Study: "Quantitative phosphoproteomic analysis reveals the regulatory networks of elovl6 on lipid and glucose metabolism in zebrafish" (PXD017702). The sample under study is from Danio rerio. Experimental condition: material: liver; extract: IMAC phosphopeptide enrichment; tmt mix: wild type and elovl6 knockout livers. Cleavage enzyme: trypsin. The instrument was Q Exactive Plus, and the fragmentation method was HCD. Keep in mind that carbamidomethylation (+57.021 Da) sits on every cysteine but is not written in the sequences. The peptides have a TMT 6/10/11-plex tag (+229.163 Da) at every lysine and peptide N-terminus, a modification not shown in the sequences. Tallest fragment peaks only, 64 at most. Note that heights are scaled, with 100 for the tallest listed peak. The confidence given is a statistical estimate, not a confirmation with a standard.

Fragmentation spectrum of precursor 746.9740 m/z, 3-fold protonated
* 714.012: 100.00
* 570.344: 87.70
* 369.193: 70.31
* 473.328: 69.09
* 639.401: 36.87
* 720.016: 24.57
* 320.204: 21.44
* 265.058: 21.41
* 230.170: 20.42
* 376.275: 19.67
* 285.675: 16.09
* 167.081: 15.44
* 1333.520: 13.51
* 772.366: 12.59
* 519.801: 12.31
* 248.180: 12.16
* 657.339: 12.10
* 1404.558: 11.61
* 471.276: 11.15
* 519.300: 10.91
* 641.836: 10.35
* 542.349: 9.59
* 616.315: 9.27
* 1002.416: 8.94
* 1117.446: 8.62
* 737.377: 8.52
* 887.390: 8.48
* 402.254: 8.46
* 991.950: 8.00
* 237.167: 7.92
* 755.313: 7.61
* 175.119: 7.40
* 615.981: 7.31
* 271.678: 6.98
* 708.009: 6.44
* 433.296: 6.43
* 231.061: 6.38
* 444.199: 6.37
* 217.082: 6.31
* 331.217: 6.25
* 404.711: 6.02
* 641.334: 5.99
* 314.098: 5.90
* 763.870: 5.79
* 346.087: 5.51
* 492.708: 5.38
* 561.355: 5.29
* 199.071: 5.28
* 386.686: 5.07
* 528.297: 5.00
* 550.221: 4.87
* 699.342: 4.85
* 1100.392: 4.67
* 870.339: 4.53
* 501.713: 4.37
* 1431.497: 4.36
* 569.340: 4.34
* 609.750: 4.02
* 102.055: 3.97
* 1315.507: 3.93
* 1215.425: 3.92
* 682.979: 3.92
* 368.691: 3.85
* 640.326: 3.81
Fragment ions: y1 376.275, y2 473.328, y2++ 237.167, y3 640.326, y4 737.377, y4++ 369.193, y5++ 404.711, b1 331.217, b2 402.254, b5 755.313, b6 870.339, b8 1100.392, b9 1215.425, b11 1431.497, y3-H3PO4 542.349, y3-H3PO4++ 271.678, y4-H3PO4 639.401, y4-H3PO4++ 320.204, b3-H3PO4 471.276, b4-H3PO4 528.297, b5-H3PO4 657.339, b6-H3PO4 772.366, b7-H3PO4 887.390, b8-H3PO4 1002.416, b9-H3PO4 1117.446, b11-H3PO4 1333.520, b12-H3PO4 1404.558, internal-DT-H2O 199.071, internal-DT 217.082, internal-DD 231.061, internal-PS(+79.97) 265.058, internal-DDD 346.087, E immonium 102.055, whole tag 230.170
ID: TAS(+79.97)GEDDDDTDAPS(+79.97)PK [0.99]
Modifications: phosphorylation on S3 and phosphorylation on S14; Calculated monoisotopic mass: 2237.9020 Da; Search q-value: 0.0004; Protein match: Chromosomal protein D1 (si:ch211-288g17.3, A3KPI6); Species: Danio rerio; Neutral mass: 2237.900 Da; Order taken from the database: S3-E5, T10-D11